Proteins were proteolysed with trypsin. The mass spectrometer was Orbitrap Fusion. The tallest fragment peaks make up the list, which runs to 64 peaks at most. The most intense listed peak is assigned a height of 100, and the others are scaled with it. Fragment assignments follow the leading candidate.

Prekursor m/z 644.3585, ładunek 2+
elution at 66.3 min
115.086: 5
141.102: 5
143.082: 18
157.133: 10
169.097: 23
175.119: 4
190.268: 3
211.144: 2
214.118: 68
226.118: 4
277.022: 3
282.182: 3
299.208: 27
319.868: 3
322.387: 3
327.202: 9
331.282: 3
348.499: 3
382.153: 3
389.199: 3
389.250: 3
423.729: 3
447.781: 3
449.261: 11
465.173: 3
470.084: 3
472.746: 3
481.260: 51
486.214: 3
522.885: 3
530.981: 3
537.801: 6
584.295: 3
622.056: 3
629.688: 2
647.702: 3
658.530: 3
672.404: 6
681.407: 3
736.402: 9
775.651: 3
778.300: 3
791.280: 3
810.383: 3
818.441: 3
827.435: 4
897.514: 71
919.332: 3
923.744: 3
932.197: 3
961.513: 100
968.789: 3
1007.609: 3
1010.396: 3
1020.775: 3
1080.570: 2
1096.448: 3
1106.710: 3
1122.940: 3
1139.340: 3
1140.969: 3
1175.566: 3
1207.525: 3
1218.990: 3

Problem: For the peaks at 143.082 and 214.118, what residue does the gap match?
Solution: gap=71.036; residue=alanine (A); residue mass=71.037

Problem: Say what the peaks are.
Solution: 175.119 is y1 +R, 389.250 is y3 +LT, 736.402 is y6 +SM[Oxidation]L, 961.513 is y8 +PQ, 481.260 is y8²⁺, 537.801 is y9²⁺ +I, 143.082 is b2 +AA, 214.118 is b3 +A, 327.202 is b4 +I, 672.404 is y6-CH4SO, 423.729 is y7-H2O²⁺, 897.514 is y8-CH4SO, 449.261 is y8-CH4SO²⁺, 472.746 is y8-NH3²⁺, 115.086 is a2, 299.208 is a4, 211.144 is IP internal, 226.118 is PQ internal, 282.182 is AIP internal

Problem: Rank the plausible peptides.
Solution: {"AAAIPQSM[Oxidation]LLTR": 0.99}

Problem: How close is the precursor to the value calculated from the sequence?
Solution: Taking 644.3581 as the calculated m/z, the error equals +0.6 ppm.

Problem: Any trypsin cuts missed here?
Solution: It has none.

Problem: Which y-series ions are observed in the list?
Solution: y1, y3, y6, y8 and y9.

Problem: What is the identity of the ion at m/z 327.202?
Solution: m/z 327.202 is due to b4, that is, the first 4 residues (AAAI), charge 1+.